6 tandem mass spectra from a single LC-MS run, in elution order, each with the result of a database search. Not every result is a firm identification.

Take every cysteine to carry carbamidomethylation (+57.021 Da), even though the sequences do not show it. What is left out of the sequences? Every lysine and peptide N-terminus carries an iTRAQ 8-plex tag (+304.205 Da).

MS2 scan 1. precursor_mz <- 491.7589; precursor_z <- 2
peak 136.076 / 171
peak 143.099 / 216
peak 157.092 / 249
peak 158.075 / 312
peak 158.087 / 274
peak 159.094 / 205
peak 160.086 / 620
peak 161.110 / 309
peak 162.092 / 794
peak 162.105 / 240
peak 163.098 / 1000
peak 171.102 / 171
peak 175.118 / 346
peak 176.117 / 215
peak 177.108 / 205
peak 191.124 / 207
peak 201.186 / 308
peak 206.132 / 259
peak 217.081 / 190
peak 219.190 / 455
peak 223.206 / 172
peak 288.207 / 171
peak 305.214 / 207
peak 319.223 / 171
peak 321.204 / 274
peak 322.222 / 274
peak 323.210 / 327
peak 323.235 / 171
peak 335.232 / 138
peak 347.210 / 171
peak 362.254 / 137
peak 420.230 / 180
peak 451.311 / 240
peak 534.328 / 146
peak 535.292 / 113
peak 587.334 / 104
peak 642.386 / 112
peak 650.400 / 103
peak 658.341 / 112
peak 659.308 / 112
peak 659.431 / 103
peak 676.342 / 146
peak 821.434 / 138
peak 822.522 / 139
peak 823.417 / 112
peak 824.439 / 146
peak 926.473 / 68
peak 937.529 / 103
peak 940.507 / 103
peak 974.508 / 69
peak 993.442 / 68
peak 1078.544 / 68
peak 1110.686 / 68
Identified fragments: none
Sequence: no confident match

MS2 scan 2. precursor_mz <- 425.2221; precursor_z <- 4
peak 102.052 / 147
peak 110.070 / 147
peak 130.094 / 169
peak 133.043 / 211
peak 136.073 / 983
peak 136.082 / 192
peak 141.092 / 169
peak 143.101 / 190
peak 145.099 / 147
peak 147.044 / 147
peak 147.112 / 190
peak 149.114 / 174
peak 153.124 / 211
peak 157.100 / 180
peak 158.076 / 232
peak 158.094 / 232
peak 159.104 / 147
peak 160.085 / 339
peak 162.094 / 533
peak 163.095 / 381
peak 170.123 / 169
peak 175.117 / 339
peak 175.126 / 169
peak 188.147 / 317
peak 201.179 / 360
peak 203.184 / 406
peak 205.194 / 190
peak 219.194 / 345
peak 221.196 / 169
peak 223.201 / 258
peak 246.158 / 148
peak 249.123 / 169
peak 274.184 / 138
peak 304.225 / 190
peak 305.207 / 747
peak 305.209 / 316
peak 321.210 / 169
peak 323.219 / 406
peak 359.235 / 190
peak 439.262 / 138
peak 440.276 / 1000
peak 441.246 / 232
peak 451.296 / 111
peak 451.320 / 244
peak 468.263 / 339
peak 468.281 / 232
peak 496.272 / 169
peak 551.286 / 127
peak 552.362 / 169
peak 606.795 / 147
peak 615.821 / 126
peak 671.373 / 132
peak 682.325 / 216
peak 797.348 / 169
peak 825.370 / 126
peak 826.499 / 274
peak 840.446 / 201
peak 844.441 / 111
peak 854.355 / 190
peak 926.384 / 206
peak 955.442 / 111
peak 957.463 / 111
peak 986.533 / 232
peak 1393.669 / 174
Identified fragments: none
Sequence: unidentified

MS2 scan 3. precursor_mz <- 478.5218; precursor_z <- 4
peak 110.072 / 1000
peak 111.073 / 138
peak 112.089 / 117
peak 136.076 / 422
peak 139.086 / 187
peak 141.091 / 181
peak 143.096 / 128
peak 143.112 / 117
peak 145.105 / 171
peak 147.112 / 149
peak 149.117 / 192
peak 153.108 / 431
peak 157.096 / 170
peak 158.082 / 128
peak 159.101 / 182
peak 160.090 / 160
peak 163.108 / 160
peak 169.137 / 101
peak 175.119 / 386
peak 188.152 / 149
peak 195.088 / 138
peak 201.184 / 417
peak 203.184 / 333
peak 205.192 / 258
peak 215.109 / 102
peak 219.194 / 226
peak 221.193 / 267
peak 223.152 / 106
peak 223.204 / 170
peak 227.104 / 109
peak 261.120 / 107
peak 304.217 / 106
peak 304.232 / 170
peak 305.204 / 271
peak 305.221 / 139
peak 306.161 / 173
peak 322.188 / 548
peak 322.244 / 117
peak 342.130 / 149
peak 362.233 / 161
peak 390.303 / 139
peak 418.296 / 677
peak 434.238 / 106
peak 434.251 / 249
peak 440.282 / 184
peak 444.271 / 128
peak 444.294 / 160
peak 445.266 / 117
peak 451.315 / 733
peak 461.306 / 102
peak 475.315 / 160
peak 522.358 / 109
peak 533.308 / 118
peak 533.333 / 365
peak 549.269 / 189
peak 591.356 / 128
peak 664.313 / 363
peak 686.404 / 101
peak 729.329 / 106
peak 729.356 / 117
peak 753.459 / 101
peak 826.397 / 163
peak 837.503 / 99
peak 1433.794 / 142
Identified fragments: none
Sequence: none found

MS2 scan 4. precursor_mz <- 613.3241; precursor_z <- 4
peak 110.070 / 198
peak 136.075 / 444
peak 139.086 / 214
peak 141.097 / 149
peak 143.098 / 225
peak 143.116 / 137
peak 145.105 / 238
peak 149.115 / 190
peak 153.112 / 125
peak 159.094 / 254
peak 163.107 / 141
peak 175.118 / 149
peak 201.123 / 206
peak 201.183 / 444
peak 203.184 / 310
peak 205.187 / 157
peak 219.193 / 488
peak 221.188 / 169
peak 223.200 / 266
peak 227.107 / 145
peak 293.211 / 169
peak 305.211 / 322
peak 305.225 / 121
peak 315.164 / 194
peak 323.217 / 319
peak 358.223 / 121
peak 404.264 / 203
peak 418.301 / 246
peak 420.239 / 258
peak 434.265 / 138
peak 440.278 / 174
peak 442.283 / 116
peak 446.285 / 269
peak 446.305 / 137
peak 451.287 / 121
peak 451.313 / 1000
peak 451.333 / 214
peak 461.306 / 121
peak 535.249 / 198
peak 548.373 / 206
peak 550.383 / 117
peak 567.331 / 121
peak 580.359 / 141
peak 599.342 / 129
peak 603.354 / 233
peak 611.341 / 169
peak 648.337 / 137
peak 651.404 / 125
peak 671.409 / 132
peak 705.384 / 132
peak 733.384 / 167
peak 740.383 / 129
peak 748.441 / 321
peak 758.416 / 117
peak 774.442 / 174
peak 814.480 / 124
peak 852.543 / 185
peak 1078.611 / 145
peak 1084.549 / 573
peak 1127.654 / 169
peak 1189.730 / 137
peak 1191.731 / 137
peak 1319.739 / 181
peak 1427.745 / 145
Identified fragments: none
Sequence: not identified

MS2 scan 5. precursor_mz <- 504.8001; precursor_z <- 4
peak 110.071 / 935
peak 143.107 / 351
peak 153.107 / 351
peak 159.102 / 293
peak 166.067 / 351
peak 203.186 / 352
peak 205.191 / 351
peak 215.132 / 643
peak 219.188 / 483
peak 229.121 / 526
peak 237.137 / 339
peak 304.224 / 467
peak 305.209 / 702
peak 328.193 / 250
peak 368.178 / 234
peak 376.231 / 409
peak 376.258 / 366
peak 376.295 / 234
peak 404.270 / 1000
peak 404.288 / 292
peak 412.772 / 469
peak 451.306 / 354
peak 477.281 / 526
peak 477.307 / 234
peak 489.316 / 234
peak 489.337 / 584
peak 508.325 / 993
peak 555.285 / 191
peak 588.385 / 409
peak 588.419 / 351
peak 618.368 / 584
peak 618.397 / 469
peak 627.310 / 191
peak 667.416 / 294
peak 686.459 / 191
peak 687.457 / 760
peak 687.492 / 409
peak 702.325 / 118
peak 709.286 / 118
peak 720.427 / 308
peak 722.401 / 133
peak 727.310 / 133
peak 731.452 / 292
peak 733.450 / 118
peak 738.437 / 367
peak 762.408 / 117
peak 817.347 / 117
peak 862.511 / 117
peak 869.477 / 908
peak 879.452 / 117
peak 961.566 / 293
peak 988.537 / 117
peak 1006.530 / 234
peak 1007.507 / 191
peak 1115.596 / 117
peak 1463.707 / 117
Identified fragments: none
Sequence: no confident match

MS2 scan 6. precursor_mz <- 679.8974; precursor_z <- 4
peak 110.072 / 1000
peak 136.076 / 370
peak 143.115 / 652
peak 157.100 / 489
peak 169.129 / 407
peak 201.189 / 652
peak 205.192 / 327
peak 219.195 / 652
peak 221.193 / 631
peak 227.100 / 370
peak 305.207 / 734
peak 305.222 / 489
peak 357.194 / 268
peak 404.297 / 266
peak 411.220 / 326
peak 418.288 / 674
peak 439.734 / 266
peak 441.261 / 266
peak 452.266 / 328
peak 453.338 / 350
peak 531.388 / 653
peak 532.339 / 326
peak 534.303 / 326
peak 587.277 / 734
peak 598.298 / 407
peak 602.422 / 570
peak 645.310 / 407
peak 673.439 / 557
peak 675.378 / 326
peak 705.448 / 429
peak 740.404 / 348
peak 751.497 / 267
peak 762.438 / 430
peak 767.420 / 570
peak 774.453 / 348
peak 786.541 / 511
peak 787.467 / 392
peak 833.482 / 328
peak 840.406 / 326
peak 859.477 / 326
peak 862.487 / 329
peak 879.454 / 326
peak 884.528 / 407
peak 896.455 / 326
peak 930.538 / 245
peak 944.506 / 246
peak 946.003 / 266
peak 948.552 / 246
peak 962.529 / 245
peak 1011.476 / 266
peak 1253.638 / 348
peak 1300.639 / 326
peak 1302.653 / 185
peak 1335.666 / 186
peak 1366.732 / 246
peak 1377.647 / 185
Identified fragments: none
Sequence: unidentified

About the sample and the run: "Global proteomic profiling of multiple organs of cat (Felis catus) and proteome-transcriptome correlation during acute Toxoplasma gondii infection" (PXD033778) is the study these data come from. organism=Felis catus. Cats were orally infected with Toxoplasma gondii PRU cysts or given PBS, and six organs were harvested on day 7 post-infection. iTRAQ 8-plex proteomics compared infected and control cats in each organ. Experimental condition: time: 7 days post-infection. Proteolysis was carried out with trypsin. Acquisition instrument: TripleTOF 5600.